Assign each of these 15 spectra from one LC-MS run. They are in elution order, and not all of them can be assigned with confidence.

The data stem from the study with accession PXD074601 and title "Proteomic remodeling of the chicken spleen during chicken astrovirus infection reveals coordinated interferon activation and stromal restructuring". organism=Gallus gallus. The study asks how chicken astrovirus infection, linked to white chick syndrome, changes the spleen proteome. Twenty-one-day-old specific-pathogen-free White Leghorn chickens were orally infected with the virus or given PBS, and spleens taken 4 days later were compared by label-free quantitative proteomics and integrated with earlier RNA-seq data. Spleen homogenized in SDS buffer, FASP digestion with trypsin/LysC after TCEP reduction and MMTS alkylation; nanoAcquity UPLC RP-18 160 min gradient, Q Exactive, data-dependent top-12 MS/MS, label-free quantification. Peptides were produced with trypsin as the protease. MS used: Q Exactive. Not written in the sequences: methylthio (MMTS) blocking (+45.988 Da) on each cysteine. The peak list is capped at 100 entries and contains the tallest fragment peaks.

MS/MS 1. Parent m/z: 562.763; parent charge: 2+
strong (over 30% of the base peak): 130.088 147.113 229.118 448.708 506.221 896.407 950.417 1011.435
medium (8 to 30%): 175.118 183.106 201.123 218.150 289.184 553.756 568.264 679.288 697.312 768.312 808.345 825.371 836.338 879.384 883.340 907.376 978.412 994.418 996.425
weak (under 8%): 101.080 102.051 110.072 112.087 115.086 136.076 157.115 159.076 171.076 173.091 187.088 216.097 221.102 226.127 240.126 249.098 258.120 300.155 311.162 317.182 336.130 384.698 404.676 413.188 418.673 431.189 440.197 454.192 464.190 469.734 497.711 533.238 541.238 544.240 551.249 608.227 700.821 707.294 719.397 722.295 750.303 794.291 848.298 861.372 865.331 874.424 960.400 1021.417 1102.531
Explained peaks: y1 at 147.113, y2 at 218.150, y3 at 289.184, y5 at 568.264, y6 at 697.312, y7 at 825.371, y7^2 at 413.188, y8 at 896.407, y8^2 at 448.708, y9 at 1011.435, y9^2 at 506.221, b2 at 229.118, b3 at 300.155, b7 at 836.338, b8 at 907.376, b9 at 978.412, y1-17 at 130.088, y5-17 at 551.249, y7-17 at 808.345, y7-17^2 at 404.676, y8-17 at 879.384, y8-17^2 at 440.197, y9-17^2 at 497.711, b9-18 at 960.400, a2 at 201.123, a9 at 950.417, p-18^2 at 553.756
Rank 1: IDAQEQEAAK and a sodium ion in place of a proton (+21.982 Da), position not fixed by the fragments, probability 0.90
Observed mass: 1123.511 Da

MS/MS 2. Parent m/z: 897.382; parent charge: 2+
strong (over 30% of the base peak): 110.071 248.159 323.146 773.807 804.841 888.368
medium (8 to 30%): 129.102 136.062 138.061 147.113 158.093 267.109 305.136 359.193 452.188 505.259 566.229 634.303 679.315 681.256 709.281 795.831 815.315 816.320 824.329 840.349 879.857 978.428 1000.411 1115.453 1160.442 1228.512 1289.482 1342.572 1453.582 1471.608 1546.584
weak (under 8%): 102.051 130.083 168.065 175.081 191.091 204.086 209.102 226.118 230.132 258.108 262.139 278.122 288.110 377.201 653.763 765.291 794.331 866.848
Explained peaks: y1 at 147.113, y2 at 248.159, y3 at 377.201, y4 at 505.259, y5 at 634.303, y8 at 978.428, y9 at 1115.453, y10 at 1228.512, y11 at 1342.572, y12 at 1471.608, y13^2 at 804.841, y14^2 at 840.349, b3 at 323.146, b4 at 452.188, b5 at 566.229, b6 at 679.315, b7 at 816.320, b10 at 1160.442, b11 at 1289.482, b12^2 at 709.281, b13 at 1546.584, b13^2 at 773.807, b14^2 at 824.329, y1-18 at 129.102, y3-18 at 359.193, y12-18 at 1453.582, y13-18^2 at 795.831, b3-18 at 305.136, b13-17^2 at 765.291, b14-18^2 at 815.315, a2 at 158.093, p-18^2 at 888.368, internal-AH at 209.102, internal-EQ at 258.108, internal-HE at 267.109, imm H at 110.071
Rank 1: NAHENIDTQDEQETK + a sodium ion in place of a proton (+21.982 Da) (site open), probability 0.90
Observed mass: 1792.749 Da

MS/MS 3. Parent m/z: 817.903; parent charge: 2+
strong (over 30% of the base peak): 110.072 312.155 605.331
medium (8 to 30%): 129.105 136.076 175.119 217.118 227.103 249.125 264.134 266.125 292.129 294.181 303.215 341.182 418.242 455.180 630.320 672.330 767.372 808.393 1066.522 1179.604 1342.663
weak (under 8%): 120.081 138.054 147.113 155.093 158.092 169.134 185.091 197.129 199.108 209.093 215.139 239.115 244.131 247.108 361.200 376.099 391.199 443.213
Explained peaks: y1 at 147.113, y2 at 303.215, y3 at 418.242, y5 at 630.320, y6 at 767.372, y9 at 1066.522, y10 at 1179.604, y11 at 1342.663, b2 at 292.129, a2 at 264.134, p-18^2 at 808.393, imm H at 110.072, imm Y at 136.076
Rank 1: QYYIGEIHPDDRK at M+1, probability 0.99
Modifications: none | Observed mass: 1633.791 Da (M+1 peak) | Residues the ladder does not order: Q1-Y2, G5-I7, P9-D10

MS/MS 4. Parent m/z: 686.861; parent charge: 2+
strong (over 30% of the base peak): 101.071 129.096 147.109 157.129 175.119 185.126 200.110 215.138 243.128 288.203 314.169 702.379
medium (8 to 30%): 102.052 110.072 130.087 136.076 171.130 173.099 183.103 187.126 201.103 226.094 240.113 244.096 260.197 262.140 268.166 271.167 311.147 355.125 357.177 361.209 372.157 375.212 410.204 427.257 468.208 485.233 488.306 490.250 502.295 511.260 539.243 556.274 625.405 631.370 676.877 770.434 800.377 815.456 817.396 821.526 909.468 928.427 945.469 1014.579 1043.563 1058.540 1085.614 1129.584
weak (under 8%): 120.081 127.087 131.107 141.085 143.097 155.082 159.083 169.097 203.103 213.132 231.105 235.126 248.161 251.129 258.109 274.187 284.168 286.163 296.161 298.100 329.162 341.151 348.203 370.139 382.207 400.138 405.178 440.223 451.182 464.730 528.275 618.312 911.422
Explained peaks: y2 at 262.140, y3 at 361.209, y4 at 490.250, y5 at 618.312, y7 at 817.396, y8 at 945.469, y9 at 1058.540, y10 at 1129.584, b3 at 314.169, b4 at 427.257, y1-17 at 130.087, y7-17 at 800.377, y8-17 at 928.427, y8-17^2 at 464.730, b3-18 at 296.161, a2 at 215.138, imm Q at 101.071
Rank 1: LEALQQAQEVDK at M+1, probability 0.99
Modifications: none | Observed mass: 1371.707 Da (M+1 peak) | Residues the ladder does not order: L1-E2, Q6-A7, D11-K12

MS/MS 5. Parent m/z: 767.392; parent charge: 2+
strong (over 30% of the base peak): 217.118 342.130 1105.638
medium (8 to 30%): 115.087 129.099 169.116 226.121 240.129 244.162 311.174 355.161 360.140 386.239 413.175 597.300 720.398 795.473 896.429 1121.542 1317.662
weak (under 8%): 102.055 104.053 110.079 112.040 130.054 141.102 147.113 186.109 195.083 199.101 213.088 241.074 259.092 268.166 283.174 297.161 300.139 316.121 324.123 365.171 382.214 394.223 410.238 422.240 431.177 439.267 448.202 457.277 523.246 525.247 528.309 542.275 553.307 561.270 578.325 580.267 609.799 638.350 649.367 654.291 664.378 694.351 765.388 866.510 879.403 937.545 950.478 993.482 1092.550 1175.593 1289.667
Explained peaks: y2 at 217.118, y6 at 638.350, b6 at 597.300, b7 at 694.351, b8 at 765.388, b9 at 896.429, b10 at 993.482, b11 at 1121.542, b11^2 at 561.270, b12^2 at 609.799, b13 at 1317.662, y1-18 at 102.055, b3-17 at 226.121, b6-17 at 580.267, b9-17 at 879.403, a13 at 1289.667, internal-GKP at 283.174, internal-PAM at 300.139, internal-PEQ at 355.161, internal-PQPV at 422.240, internal-PAMPQ at 525.247, internal-PEQPAM at 654.291, imm M at 104.053
Rank 1: GGKPEQPAMPQPVPT, probability 0.99
Modifications: none | Observed mass: 1532.769 Da | Residues the ladder does not order: G1-Q6, P14-T15

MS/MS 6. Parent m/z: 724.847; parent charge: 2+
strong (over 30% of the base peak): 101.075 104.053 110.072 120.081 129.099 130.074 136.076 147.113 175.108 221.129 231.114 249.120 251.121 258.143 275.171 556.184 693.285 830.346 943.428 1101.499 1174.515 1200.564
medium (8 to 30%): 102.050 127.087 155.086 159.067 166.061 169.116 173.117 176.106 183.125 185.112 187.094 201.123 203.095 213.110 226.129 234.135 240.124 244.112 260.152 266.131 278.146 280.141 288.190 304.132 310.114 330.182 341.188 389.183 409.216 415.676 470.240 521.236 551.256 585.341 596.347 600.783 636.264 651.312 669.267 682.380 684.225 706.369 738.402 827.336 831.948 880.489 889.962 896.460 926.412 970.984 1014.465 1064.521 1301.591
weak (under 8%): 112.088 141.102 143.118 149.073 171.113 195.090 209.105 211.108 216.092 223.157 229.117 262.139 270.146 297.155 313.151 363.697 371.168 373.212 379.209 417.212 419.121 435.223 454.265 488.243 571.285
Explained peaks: y1 at 147.113, y2 at 275.171, y4 at 521.236, y5 at 636.264, y6 at 693.285, y7 at 830.346, y7^2 at 415.676, y8 at 943.428, y9 at 1014.465, y10 at 1101.499, y10^2 at 551.256, y11 at 1200.564, y11^2 at 600.783, y12^2 at 651.312, b2 at 249.120, b4 at 435.223, b11 at 1174.515, y2-17 at 258.143, y8-17 at 926.412, b2-18 at 231.114, b3-18 at 330.182, b4-18 at 417.212, b5-18 at 488.243, a2 at 221.129, internal-TV at 201.123, internal-HGD at 310.114, internal-ALHG at 379.209, internal-SALH at 409.216, internal-GDMD at 419.121, imm M at 104.053, imm H at 110.072, imm F at 120.081
Rank 1: FTVSALHGDMDQK, probability 0.99
Modifications: none | Observed mass: 1447.679 Da | Residues the ladder does not order: M10-D11

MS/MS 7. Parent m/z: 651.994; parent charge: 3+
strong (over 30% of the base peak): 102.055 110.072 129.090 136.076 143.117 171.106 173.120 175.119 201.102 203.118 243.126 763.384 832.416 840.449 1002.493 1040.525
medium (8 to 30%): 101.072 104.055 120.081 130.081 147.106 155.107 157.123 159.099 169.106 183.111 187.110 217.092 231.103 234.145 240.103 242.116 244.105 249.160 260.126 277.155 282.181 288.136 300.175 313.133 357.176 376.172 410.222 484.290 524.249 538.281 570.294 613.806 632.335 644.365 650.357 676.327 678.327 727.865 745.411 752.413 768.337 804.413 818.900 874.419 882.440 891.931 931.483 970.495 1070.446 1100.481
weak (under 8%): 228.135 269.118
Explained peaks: y5 at 632.335, y7 at 832.416, y8 at 931.483, y10^2 at 570.294, y11^2 at 613.806, y12^2 at 678.327, y13^2 at 727.865, y14^2 at 763.384, y16^2 at 891.931, y15-17^2 at 818.900, a2 at 143.117, imm Q at 101.072, imm E at 102.055, imm H at 110.072
Rank 1: GIEQAVESHAVAEEEARK at M+1, probability 0.99
Modifications: none | Observed mass: 1952.960 Da (M+1 peak) | Residues the ladder does not order: G1-I2, E3-Q4, H9-A10, A12-E13, E14-K18

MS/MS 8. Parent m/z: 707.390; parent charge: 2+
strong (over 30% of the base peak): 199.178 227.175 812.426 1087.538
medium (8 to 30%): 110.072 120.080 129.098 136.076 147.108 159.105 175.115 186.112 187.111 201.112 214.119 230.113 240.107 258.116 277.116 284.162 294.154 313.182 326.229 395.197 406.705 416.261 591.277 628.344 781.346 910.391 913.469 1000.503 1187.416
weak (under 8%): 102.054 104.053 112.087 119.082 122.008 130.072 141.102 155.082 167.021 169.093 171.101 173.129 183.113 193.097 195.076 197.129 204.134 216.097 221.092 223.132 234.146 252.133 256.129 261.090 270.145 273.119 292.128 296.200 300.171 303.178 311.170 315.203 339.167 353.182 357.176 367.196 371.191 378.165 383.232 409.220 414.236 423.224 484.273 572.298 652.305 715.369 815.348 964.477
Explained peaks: y2 at 303.178, y3 at 416.261, y5 at 628.344, y6 at 715.369, y7 at 812.426, y8 at 913.469, y9 at 1000.503, y10 at 1087.538, b2 at 227.175, a2 at 199.178, internal-DLQ at 357.176, imm R-17 at 112.087
Rank 1: LLVSSTPSPDLQR at M+1, probability 0.99
Modifications: none | Observed mass: 1412.765 Da (M+1 peak) | Residues the ladder does not order: P9-D10, Q12-R13

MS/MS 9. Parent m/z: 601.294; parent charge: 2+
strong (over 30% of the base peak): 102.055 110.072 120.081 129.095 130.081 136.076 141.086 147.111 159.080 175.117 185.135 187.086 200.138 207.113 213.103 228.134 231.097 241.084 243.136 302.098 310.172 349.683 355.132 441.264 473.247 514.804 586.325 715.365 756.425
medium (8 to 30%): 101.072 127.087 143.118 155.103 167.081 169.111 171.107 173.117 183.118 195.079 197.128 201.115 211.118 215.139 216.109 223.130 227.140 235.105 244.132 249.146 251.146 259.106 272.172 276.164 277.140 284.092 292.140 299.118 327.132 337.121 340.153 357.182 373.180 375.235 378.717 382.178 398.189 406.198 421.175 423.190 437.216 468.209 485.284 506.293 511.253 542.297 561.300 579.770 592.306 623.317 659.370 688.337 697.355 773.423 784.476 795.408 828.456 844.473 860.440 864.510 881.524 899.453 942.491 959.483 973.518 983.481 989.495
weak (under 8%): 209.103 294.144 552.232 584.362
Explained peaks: y1 at 147.111, y2 at 310.172, y3 at 473.247, y4 at 586.325, y5 at 715.365, y6 at 828.456, y7 at 942.491, y5-18 at 697.355, b2-18 at 241.084, b4-18 at 468.209, a1 at 102.055, a2 at 231.097, internal-EIY at 406.198, imm Y at 136.076
Rank 1: EENLEIYYK at M+1, probability 0.99
Modifications: none | Observed mass: 1200.573 Da (M+1 peak) | Residues the ladder does not order: none

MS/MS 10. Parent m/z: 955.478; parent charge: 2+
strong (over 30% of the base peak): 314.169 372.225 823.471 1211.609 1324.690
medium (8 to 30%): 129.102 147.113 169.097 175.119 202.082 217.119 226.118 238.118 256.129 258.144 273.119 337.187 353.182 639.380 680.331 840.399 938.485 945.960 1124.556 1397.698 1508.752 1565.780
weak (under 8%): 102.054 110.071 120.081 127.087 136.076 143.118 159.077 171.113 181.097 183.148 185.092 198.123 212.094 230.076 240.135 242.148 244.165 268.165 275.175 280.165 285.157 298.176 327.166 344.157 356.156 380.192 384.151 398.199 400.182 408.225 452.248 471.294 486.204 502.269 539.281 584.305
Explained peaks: y1 at 147.113, y2 at 275.175, y3 at 372.225, y4 at 471.294, y6 at 639.380, y8 at 823.471, y9 at 938.485, y10 at 1124.556, y11 at 1211.609, y14 at 1508.752, y15 at 1565.780, b2 at 202.082, b3 at 273.119, b4 at 344.157, y1-18 at 129.102, y2-17 at 258.144, b5-17 at 384.151, b8-18 at 680.331, p-18^2 at 945.960, internal-AV-28 at 143.118, internal-SA at 159.077, internal-PA at 169.097, internal-AV at 171.113, internal-PS at 185.092, internal-PQ-28 at 198.123, internal-PQ at 226.118, internal-GPT-18 at 238.118, internal-GPT at 256.129, internal-PAV at 268.165, internal-PTV-18 at 280.165, internal-PTV at 298.176, internal-AGPT at 327.166, internal-PSPA at 353.182, internal-PSPAV at 452.248
Rank 1: NSAAGPTVSWDPSPAVPQK at M+1, probability 0.99
Modifications: none | Observed mass: 1908.941 Da (M+1 peak) | Residues the ladder does not order: N1-S2, P6-V8, P12-S13, P14-A15

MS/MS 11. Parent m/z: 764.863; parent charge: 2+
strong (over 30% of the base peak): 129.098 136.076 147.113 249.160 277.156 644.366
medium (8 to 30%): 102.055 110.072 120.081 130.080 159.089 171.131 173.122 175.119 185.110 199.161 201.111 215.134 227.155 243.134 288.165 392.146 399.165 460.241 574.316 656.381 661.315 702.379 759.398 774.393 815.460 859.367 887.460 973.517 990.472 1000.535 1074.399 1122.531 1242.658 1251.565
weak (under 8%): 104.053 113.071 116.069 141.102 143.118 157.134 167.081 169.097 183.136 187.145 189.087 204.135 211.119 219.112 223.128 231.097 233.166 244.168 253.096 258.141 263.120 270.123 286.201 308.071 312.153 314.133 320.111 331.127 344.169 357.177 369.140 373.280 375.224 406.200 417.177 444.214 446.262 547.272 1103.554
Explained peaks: y1 at 147.113, y4 at 446.262, y5 at 574.316, y6 at 702.379, y7 at 815.460, y9 at 973.517, y10 at 1122.531, y11 at 1251.565, b2 at 277.156, b3 at 406.200, a2 at 249.160, internal-CSA at 308.071, imm E at 102.055, imm Y at 136.076
Rank 1: YLECSALQQEGIK at M+1, probability 0.99
Modifications: only the fixed ones | Observed mass: 1527.711 Da (M+1 peak) | Residues the ladder does not order: Y1-L2, S5-A6, E10-I12

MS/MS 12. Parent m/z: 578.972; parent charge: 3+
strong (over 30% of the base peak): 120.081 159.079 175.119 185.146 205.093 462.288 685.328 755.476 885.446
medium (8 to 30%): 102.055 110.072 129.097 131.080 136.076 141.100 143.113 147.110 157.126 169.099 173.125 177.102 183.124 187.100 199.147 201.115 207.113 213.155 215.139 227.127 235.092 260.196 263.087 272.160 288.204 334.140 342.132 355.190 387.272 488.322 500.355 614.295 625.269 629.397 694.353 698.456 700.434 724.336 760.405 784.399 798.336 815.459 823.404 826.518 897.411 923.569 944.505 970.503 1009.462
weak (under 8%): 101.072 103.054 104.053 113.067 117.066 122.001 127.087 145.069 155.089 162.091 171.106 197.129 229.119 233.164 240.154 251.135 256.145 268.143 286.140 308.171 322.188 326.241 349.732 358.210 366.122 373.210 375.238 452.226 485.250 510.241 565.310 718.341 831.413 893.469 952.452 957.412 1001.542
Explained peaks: y1 at 175.119, y2 at 288.204, y3 at 387.272, y4 at 500.355, y5 at 629.397, y6 at 700.434, y7 at 815.459, y8 at 944.505, b5 at 452.226, b6 at 565.310, b7 at 694.353, a2 at 117.066, imm E at 102.055, imm H at 110.072
Rank 1: GSGLHIEPEDAELVLR, probability 0.90
Modifications: none | Observed mass: 1733.894 Da | Residues the ladder does not order: G1-H5

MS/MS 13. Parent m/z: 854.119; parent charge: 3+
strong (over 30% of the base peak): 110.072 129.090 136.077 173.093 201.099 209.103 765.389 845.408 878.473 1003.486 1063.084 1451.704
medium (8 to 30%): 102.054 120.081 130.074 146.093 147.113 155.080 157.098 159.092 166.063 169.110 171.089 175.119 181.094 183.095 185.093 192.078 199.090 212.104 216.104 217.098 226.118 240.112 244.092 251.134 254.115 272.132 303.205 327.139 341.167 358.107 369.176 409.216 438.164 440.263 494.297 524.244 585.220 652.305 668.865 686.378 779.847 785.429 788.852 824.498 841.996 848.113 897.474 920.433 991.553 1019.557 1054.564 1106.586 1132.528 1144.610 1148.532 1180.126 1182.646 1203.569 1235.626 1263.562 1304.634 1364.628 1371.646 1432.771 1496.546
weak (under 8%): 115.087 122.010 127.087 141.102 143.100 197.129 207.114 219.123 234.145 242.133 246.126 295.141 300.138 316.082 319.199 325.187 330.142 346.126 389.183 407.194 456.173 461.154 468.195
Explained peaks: y1 at 147.113, y3 at 303.205, y4 at 440.263, y8 at 824.498, y11 at 1182.646, y13 at 1432.771, y14^2 at 785.429, y18^2 at 1019.557, y19^2 at 1063.084, y20^2 at 1144.610, y21^2 at 1180.126, y19-17^2 at 1054.564, b3-18 at 254.115, a1 at 102.054, a2 at 173.093, p-17^3 at 848.113, internal-SNQ at 330.142, imm H at 110.072, imm Y at 136.077
Rank 1: EAAYSNQILHHLTQEALSIHGVK at M+1, probability 0.99
Modifications: none | Observed mass: 2559.335 Da (M+1 peak) | Residues the ladder does not order: E1-A2, N6-L9, H11-L12, T13-E15, A16-I19, G21-V22

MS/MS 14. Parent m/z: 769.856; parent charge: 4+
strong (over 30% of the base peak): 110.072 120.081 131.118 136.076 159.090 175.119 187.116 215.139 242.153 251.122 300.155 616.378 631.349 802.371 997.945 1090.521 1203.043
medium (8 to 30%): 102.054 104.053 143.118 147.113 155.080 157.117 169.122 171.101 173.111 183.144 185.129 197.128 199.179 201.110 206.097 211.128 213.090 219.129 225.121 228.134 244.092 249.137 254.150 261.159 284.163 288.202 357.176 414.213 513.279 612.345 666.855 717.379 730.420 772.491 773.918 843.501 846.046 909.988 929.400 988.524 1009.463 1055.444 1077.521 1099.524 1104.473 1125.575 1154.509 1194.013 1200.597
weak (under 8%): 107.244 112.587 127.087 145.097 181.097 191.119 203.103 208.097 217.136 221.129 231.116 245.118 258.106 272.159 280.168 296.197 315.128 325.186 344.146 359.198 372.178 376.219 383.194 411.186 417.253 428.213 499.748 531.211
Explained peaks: y1 at 175.119, y2 at 288.202, y6 at 616.378, y8 at 988.524, y10 at 1200.597, y15^2 at 929.400, y16^2 at 997.945, y17^2 at 1055.444, y19^2 at 1154.509, y20^2 at 1203.043, y20^3 at 802.371, y21^3 at 846.046, b2 at 242.153, b3 at 357.176, b4 at 428.213, b2-17 at 225.121, b4-17 at 411.186, internal-SLA-18 at 254.150, internal-SLA at 272.159, internal-PVV at 296.197, internal-DAL at 300.155, internal-QDA at 315.128, imm M at 104.053, imm H at 110.072, imm W at 159.090
Rank 1: LQDALMPVVDHEQCTQPDWWGSLAIR with a sodium ion in place of a proton (+21.982 Da) (unlocalised), probability 0.90
Observed mass: 3075.395 Da

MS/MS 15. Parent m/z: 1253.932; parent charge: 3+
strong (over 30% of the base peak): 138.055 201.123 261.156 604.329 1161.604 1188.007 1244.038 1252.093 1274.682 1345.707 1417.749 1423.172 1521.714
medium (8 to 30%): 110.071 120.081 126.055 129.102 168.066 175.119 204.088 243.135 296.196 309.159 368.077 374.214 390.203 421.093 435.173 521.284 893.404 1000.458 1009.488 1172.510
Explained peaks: y3 at 261.156, y4 at 390.203, y6 at 604.329, y11 at 1161.604, y12 at 1274.682, y13 at 1345.707, b2 at 201.123, b16^2 at 893.404, b18^2 at 1000.458, b28^2 at 1521.714, y1-18 at 129.102, y5-18^2 at 243.135, b3-18 at 296.196, imm H at 110.071
Rank 1: LSIMSSENHLNNSDKDVDEVDAALSDLEITLEGGK at M+1, probability 0.70; or LSIMSSEN(+0.98)HLNNSDKDVDEVDAALSDLEITLEGGK, probability 0.05; or LSIMSSENHLN(+0.98)NSDKDVDEVDAALSDLEITLEGGK, probability 0.05; or LSIMSSENHLNN(+0.98)SDKDVDEVDAALSDLEITLEGGK, probability 0.05
Observed mass: 3758.774 Da (M+1 peak)